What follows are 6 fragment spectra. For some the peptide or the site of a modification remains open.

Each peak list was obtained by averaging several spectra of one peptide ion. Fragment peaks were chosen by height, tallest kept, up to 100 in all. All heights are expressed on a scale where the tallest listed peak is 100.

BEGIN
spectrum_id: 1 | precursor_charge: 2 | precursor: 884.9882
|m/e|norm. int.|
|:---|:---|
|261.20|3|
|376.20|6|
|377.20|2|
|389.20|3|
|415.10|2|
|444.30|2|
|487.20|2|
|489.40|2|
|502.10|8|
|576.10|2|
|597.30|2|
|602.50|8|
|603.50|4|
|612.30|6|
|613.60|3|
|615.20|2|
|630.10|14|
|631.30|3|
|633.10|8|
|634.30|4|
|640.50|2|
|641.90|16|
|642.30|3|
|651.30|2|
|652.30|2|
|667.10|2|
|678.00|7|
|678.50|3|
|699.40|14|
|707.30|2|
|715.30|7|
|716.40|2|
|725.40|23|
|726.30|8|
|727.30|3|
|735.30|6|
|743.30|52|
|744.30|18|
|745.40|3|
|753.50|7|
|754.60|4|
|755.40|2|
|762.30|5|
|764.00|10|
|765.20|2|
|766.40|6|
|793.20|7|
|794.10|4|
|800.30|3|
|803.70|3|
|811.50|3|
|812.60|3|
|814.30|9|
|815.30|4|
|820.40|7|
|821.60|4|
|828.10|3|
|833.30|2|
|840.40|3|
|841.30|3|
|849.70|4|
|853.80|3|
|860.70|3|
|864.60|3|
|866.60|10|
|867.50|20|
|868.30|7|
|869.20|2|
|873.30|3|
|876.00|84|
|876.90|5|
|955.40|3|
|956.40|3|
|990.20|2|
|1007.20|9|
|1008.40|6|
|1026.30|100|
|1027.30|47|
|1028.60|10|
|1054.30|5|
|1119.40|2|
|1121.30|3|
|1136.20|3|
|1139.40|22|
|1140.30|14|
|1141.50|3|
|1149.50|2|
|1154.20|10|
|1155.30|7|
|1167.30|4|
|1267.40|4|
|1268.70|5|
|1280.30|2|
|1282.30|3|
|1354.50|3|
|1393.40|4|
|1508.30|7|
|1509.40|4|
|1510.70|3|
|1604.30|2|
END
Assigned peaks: y4 376.20; b4 415.10; b5 502.10; b6 630.10; b7-H2O 725.40; b7 743.30; b7 isotope 744.30; y8 814.30; y8 isotope 815.30; parent-H2O 2+ 876.00; b9 955.40; y10 1026.30; y10 isotope 1027.30; b10 1054.30; y11 1139.40; y11 isotope 1140.30; b11-H2O 1149.50; b11 1167.30; y13 1354.50
Hits: {"AIDDSKIPDVILIDGGK": 0.99}
Formula: C78H133N19O27
Calculated mass: 1767.9618 Da
Matched intensity: 53%
Order not shown by the fragments: A1-D4, P8-D9, D14-K17

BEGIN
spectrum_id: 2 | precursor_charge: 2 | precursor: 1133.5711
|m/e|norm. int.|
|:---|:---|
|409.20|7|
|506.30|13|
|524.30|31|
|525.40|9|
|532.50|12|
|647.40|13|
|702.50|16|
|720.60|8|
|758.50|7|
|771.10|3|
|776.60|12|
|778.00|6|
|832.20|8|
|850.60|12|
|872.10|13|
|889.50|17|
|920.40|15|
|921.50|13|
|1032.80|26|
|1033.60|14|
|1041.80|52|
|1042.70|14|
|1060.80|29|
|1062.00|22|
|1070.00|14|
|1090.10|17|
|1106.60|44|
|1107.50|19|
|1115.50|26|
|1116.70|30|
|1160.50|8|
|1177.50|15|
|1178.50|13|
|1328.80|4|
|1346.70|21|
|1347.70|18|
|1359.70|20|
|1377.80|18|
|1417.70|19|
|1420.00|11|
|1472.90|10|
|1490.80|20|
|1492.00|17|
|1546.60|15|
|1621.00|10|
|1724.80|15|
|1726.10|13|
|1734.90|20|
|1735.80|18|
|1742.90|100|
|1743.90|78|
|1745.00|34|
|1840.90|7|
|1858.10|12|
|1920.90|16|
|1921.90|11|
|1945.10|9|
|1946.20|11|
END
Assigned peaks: b4 409.20; b5-H2O 506.30; b5 524.30; b5 isotope 525.40; y5 532.50; y6 647.40; b7-H2O 702.50; b7 720.60; y7-H2O 758.50; y7 776.60; y16 2+ 872.10; y8 889.50; b9 920.40; y19 2+ 1041.80; b20 2+ 1060.80; b10 1106.60; b10 isotope 1107.50; y11 1160.50; b11 1177.50; b11 isotope 1178.50; y12-H2O 1328.80; y12 1346.70; y12 isotope 1347.70; b13-H2O 1359.70; b13 1377.80; y13 1417.70; b14 1490.80; b14 isotope 1492.00; b16 1734.90; b16 isotope 1735.80; y16 1742.90; y16 isotope 1743.90; y17-NH3 1840.90; y17 1858.10; b18 1920.90; b18 isotope 1921.90; y18 1945.10; y18 isotope 1946.20
Hits: {"ALHSDPVEAWASIIEDADKAK": 0.99}
Formula: C100H156N26O34
Calculated mass: 2265.1277 Da
Matched intensity: 71%
Order not shown by the fragments: A1-L2, P6-V7, S12-I13, A17-D18, K19-A20

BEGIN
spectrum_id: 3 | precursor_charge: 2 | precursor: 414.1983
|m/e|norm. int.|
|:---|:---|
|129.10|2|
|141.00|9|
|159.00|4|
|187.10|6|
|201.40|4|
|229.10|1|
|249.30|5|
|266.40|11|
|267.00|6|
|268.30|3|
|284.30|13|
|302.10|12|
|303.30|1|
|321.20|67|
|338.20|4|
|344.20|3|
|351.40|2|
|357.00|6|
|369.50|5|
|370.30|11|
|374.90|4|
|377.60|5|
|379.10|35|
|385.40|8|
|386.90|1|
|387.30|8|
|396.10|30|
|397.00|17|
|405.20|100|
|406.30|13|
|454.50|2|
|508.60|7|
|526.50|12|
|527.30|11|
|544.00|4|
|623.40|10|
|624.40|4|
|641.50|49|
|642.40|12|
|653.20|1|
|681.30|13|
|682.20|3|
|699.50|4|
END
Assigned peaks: y1-H2O 129.10; a2 159.00; b2 187.10; y2 284.30; b3 302.10; y5 2+ 321.20; y6 2+ 379.10; a4 387.30; parent-H2O 2+ 405.20; y4 526.50; y5-H2O 623.40; y5 641.50; y5 isotope 642.40; b6 681.30; b6 isotope 682.20
Hits: {"ADDLEHK": 0.98}
Formula: C34H54N10O14
Calculated mass: 826.3821 Da
Matched intensity: 66%
Order not shown by the fragments: L4-E5

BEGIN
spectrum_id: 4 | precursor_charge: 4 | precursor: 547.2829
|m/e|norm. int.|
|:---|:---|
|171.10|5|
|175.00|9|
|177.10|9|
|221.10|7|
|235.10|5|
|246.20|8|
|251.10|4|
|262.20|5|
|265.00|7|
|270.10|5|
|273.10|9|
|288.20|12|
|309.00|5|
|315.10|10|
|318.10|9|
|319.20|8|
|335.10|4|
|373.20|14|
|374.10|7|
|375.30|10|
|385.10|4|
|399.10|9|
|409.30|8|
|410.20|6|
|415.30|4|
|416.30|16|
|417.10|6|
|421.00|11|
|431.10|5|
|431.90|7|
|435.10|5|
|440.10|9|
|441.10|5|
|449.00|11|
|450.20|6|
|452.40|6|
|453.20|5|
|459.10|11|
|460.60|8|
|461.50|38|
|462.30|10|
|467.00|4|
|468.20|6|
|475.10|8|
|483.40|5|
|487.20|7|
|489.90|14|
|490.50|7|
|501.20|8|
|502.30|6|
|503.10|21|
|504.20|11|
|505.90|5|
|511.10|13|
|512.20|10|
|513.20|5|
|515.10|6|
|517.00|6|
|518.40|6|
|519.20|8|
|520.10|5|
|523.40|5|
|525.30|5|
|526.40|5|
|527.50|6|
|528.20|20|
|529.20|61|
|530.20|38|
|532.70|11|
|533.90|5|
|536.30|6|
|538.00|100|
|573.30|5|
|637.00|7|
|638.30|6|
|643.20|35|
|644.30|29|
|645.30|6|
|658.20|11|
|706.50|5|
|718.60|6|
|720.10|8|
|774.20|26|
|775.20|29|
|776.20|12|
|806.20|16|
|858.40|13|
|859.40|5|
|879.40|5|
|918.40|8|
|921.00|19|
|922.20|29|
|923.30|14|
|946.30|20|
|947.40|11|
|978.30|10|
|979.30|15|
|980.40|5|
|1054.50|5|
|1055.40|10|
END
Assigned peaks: y1 175.00; y2 246.20; y4-NH3 399.10; y4 416.30; y4 isotope 417.10; y8 2+ or b10-NH3 2+ 461.50; y5 529.20; y14 2+ 775.20; y8 922.20
Hits: {"AAPTPAKPM[Oxidation]GPNDYMVIGLAR": 0.60, "AAPTPAKPMGPNDYM[Oxidation]VIGLAR": 0.35}

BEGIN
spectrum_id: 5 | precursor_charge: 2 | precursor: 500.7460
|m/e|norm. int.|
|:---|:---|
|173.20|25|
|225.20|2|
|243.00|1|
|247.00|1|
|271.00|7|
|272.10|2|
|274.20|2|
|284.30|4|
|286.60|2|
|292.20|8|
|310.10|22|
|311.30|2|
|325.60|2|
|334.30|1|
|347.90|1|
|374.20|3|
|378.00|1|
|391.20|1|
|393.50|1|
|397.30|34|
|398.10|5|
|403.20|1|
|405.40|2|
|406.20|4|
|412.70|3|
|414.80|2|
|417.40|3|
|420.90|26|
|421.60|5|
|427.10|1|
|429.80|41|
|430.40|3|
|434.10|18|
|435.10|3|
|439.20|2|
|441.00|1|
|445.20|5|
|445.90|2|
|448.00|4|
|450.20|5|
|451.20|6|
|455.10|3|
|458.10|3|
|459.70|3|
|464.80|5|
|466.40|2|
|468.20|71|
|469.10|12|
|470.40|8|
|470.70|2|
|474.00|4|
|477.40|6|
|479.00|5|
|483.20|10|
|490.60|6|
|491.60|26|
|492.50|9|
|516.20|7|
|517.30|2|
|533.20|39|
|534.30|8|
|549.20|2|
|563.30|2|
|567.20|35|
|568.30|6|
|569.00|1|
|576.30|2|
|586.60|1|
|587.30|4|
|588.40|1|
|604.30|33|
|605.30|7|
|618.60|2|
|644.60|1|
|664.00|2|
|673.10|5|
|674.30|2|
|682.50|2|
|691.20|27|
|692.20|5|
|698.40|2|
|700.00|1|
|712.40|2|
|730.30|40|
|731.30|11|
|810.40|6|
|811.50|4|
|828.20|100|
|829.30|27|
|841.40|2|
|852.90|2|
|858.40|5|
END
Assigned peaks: y2 173.20; b3 271.00; y3 310.10; y4 397.30; y4 isotope 398.10; a4 406.20; y8-H2O 2+ 420.90; y8 2+ 429.80; b4 434.10; b4 isotope 435.10; y5-H2O 450.20; y5 468.20; y5 isotope 469.10; parent-H2O 2+ 491.60; b5-NH3 516.20; b5-NH3 isotope 517.30; b5 533.20; b5 isotope 534.30; y6-H2O 549.20; y6 567.20; y6 isotope 568.30; b6-NH3 587.30; b6-NH3 isotope 588.40; b6 604.30; b6 isotope 605.30; b7 691.20; b7 isotope 692.20; y7 730.30; y7 isotope 731.30; b8-H2O 810.40; b8 828.20; b8 isotope 829.30; y8-NH3 841.40; y8 858.40
Hits: {"AAQYVASHPG": 0.99}
Formula: C44H65N13O14
Calculated mass: 999.4774 Da
Matched intensity: 79%
Order not shown by the fragments: P9-G10

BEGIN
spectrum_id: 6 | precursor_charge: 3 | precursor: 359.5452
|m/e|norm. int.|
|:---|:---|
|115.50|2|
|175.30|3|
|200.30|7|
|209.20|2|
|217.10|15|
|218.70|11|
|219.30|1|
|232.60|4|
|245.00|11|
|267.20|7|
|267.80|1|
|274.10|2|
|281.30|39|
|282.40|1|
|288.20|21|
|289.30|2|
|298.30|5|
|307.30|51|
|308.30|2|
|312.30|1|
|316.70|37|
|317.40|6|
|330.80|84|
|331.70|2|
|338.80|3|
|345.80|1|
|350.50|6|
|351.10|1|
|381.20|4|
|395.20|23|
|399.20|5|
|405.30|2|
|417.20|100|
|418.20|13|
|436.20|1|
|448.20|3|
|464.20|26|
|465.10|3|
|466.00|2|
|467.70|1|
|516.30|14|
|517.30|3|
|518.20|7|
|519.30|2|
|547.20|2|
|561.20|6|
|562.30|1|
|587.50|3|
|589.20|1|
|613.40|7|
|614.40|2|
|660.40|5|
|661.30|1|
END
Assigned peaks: y3 2+ 209.20; b5 2+ 232.60; b6 2+ 281.30; y2 288.20; y5 2+ 307.30; b7 2+ 330.80; b8 2+ 395.20; y3 417.20; y3 isotope 418.20; b5 464.20; b5 isotope 465.10; y4 516.30; y4 isotope 517.30; y5 613.40; y5 isotope 614.40; b7 660.40; b7 isotope 661.30
Hits: {"AAHALPVEIR": 0.99}
Formula: C48H81N15O13
Calculated mass: 1075.6138 Da
Matched intensity: 70%
Order not shown by the fragments: A1-L5, I9-R10

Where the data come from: Species of origin: Escherichia coli. The technique used to fragment the peptides was CID. Expect fragment mass errors of up to 0.5 m/z.